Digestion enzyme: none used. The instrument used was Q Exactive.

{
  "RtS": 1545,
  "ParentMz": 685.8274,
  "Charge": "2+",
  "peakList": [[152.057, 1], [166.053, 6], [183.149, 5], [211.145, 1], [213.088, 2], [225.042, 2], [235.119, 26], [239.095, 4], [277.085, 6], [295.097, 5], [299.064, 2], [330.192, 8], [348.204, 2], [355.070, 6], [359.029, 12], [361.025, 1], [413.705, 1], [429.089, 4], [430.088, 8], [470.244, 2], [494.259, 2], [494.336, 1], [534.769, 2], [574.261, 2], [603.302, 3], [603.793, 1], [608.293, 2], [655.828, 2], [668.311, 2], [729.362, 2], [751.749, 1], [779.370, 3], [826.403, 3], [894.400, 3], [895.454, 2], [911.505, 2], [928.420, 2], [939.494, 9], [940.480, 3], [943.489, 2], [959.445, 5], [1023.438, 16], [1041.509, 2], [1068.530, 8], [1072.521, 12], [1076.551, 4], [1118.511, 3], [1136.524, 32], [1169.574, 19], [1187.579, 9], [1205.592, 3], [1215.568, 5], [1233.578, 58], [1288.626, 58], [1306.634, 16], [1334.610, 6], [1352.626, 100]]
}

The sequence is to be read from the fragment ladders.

Precursor neutral mass is 1369.640 Da (m/z 685.8274, charge state 2+).

y ladder from the C-terminus, baseline water + proton = 19.018:
y1 166.053: +147.035 = M(+15.99)
y2 295.097: +129.044 = E
y(n) 779.370: +484.273 = an unread stretch
y(n) 894.400: +115.030 = D
y(n) 1023.438: +129.038 = E
y(n) 1136.524: +113.086 = L/I
y(n) 1233.578: +97.054 = P
From the last y ion up to MH+: 137.07 = H

b series (read from the N-terminus; start 1.007, a proton):
b2 235.119: +234.112 = possibly A + Y, or F + S, or H + P
b3 348.204: +113.085 = L/I
b(n) 1076.551: +728.347 = an unread stretch
b(n) 1205.592: +129.041 = E
Step from the last b ion to MH+ less water: 147.04 = M(+15.99)

The steps fix HPLED[484.273]EM(ox), where a mass stands for residues that they leave open. L = Leu or Ile.

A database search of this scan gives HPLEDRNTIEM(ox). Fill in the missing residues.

Gap 484.273 -> RNTI (484.276)
Calculated mass 1369.630 Da; observed 1369.640 Da.

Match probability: 0.99
Peak labels:
166.053 y1
295.097 y2
779.370 y6
894.400 y7
1023.438 y8
1136.524 y9
1233.578 y10
235.119 b2
348.204 b3
1076.551 b9
1205.592 b10
603.302 b10++
277.085 y2-H2O
959.445 y8-CH4SO
1072.521 y9-CH4SO
1118.511 y9-H2O
1169.574 y10-CH4SO
1215.568 y10-H2O
608.293 y10-H2O++
330.192 b3-H2O
574.261 b5-H2O
1187.579 b10-H2O